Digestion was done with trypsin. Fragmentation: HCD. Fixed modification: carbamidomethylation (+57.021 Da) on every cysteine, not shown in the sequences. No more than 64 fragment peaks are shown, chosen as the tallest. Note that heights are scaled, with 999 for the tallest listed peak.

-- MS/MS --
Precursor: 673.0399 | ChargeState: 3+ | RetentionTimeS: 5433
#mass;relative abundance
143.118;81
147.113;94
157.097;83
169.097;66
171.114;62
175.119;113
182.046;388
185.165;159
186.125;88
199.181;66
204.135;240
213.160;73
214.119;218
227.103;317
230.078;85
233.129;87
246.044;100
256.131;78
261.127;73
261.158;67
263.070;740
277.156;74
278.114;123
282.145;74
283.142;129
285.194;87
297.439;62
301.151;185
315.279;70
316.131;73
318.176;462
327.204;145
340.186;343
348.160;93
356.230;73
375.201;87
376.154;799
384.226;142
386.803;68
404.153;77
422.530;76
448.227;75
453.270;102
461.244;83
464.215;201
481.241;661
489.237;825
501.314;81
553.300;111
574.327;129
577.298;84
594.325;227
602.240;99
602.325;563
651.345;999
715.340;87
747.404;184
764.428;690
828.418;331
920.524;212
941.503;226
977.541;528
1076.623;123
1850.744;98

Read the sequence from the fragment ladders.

The precursor appears at m/z 673.0399 with charge 3+; its neutral mass is 2016.098 Da.

From a start of water plus a proton (19.018), the y ions read from the C-terminal end:
y1 147.113: +128.095 = K
y2 204.135: +57.022 = G
y3 318.176: +114.041 = N
y4 481.241: +163.065 = Y
y5 594.325: +113.084 = L/I
y6 651.345: +57.020 = G
y7 764.428: +113.083 = L/I
y 920.524: +156.096 = a gap, perhaps R, or G + V
y 977.541: +57.017 = G
From the last y ion to the whole peptide (MH+): 1039.56 = a stretch that the mass alone does not identify

Starting from a proton (1.007), the b series reads from the N-terminus:
b2 263.070: +262.063 = a gap, perhaps D + M(+15.99), or M + M
b3 376.154: +113.084 = L/I
b4 489.237: +113.083 = L/I
b5 602.325: +113.088 = L/I
b7 828.418: +226.093 = a gap, perhaps E + P
b8 941.503: +113.085 = L/I

Given the precursor mass, the b ion at 941.503 and the y ion at 977.541 break bonds that are 99.07 apart: V

Combined: [gap 262.063]LLL[gap 226.093]LVG[gap 156.096]LGLYNGK. These steps give only the mass of each gap. I and L are not distinguished.

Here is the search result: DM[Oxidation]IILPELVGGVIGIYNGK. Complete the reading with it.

DM[Oxidation] accounts for the 262.063 gap (calc. 262.062).
PE accounts for the 226.093 gap (calc. 226.095).
GV accounts for the 156.096 gap (calc. 156.090).
Peptide mass: 2016.097 Da (calculated).

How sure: 0.99
Interpreted peaks:
mz,ion
147.113,y1
204.135,y2
318.176,y3
481.241,y4
594.325,y5
651.345,y6
764.428,y7
920.524,y9
977.541,y10
263.070,b2
376.154,b3
489.237,b4
602.325,b5
828.418,b7
941.503,b8
186.125,y2-H2O
301.151,y3-NH3
464.215,y4-NH3
577.298,y5-NH3
747.404,y7-NH3
348.160,a3
461.244,a4
574.327,a5
143.118,internal IG-CO
157.097,internal VG
171.114,internal IG
185.165,internal LV-CO
213.160,internal LV
214.119,internal VGG
227.103,internal PE
261.127,internal M[Oxidation]I
277.156,internal IY
278.114,internal YN
327.204,internal LVGG
340.186,internal LPE
453.270,internal ILPE
553.300,internal PELVGG